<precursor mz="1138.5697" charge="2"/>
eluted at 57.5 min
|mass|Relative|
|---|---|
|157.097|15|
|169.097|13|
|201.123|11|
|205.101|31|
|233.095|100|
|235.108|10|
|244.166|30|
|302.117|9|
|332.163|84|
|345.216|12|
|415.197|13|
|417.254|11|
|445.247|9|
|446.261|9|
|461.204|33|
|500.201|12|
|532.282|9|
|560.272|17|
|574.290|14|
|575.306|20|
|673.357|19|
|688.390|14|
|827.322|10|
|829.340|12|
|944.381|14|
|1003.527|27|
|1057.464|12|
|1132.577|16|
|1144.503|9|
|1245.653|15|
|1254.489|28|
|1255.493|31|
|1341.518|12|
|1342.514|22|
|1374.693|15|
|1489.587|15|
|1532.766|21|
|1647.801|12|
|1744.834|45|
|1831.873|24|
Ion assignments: 244.166 = y2+ +PK, 1003.527 = y9+, 1132.577 = y10+ +E, 1245.653 = y11+ +L, 1374.693 = y12+ +E, 1532.766 = y14+ +GT, 1647.801 = y15+ +D, 1744.834 = y16+ +P, 1831.873 = y17+ +S, 233.095 = b2+ +TM, 332.163 = b3+ +V, 445.247 = b4+ +I, 532.282 = b5+ +S, 205.101 = a2+, 417.254 = a4+, 201.123 = int. IS, 500.201 = int. PDGTE
Match: TMVISPDGTELESEIIETSPK, probability 0.99
PTMs: none | Elemental formula: C97H162N22O38S | Mass error: +4.7 ppm | Share of listed intensity explained: 57% | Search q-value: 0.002 | Neutral mass: 2275.125 Da | Cleavage: one end was not made by the enzyme | Residues whose order the peaks leave open: T1-M2, G8-T9, S13-S19, P20-K21

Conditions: Recorded for this sample: organism: Pseudodiploria clivosa; material: coral nubbin (tissue with skeleton). The proteins had been digested by trypsin. Run on Orbitrap Fusion Lumos.